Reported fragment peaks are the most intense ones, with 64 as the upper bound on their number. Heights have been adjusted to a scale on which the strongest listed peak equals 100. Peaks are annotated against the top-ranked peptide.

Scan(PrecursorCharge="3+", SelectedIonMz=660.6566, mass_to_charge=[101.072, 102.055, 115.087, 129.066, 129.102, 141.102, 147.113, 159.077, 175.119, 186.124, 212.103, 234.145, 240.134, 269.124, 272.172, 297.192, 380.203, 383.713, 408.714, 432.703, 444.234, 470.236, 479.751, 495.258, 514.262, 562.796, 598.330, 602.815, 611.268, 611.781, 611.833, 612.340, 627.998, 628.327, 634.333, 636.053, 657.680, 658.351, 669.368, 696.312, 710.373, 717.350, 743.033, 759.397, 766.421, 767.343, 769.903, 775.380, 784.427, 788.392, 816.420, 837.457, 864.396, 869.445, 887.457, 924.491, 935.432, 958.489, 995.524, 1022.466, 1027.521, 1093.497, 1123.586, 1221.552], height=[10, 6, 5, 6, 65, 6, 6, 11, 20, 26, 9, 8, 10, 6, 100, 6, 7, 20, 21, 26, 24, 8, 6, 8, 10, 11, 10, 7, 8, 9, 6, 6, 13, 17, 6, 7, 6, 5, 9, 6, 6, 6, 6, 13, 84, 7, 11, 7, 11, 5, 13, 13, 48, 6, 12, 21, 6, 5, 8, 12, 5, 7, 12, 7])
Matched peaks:
175.119 → y1 +R
272.172 → y2 +P
696.312 → y5 +KES[Phospho]
767.343 → y6 +A
864.396 → y7 +P
432.703 → y7^2+
935.432 → y8 +A
1022.466 → y9 +S
1093.497 → y10 +A
1221.552 → y12 +GA
159.077 → b2 +AS
759.397 → b8
380.203 → b8^2+
816.420 → b9 +G
408.714 → b9^2+
887.457 → b10 +A
444.234 → b10^2+
958.489 → b11 +A
479.751 → b11^2+
470.236 → y4-H3PO4
598.330 → y5-H3PO4
669.368 → y6-H3PO4
766.421 → y7-H3PO4
383.713 → y7-H3PO4^2+
837.457 → y8-H3PO4
924.491 → y9-H3PO4
995.524 → y10-H3PO4
1123.586 → y12-H3PO4
611.833 → y13-H3PO4^2+
769.903 → y16-H3PO4^2+
514.262 → b6-H2O
869.445 → b10-H2O
1027.521 → b12-H2O
627.998 → precursor-H3PO4^3+
129.066 → GA internal
186.124 → GK internal
240.134 → APA internal
297.192 → PAK internal
101.072 → imm Q
102.055 → imm E
612.340 → y13-H3PO4^2+ 13C
628.327 → precursor-H3PO4^3+ 13C
Peptide: ASGKTSQVGAASAPAKES[Phospho]PR (confidence 0.99)
Bonds covered: 11 of 19 | From protein: Treacle protein (TCOF1, Q13428) | Observed mass: 1978.948 Da

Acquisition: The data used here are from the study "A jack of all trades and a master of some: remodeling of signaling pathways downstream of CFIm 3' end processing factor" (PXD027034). The sample is from Homo sapiens. Instrument | Q Exactive HF.